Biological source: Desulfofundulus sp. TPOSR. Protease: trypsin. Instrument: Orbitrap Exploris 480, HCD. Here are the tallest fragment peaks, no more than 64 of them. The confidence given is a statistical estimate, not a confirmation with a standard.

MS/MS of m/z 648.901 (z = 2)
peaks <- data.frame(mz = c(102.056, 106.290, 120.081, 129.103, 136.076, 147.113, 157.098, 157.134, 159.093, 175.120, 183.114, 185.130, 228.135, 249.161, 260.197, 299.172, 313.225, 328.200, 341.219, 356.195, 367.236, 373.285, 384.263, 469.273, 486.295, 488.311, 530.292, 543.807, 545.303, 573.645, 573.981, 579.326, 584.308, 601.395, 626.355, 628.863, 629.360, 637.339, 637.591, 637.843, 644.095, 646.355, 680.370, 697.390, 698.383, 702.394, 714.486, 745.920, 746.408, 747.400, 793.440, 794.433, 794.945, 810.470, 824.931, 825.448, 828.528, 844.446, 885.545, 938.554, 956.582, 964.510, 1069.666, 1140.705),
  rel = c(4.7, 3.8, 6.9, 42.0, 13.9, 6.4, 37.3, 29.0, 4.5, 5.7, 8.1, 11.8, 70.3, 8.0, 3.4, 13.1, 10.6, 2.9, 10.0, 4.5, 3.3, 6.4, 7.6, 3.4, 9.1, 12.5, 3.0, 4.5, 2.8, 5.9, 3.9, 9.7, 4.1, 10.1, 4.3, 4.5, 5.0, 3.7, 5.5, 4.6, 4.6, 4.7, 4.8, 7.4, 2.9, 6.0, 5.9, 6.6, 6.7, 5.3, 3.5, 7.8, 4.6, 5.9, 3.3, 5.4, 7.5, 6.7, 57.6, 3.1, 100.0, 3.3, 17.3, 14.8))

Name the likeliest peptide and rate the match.
GVAIAGNLLDLLK [0.99]

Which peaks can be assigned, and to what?
| m/z | ion |
|---|---|
| 956.582 | y9 |
| 228.135 | b3 |
| 885.545 | y8 |
| 129.103 | a2 |
| 157.098 | b2 |
| 157.134 | internal-AI-CO |
| 1069.666 | y10 |
| 1140.705 | y11 |
| 488.311 | y4 |
| 185.130 | internal-AI |
| 313.225 | a4 |
| 601.395 | y5 |
| 341.219 | b4 |
| 828.528 | y7 |
| 147.113 | y1 |
| 373.285 | y3 |
| 714.486 | y6 |
| 356.195 | internal-IAGN |
| 260.197 | y2 |

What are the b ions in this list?
b2, b3 and b4.

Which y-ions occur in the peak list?
y1, y2, y3, y4, y5, y6, y7, y8, y9, y10 and y11.

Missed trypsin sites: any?
Zero.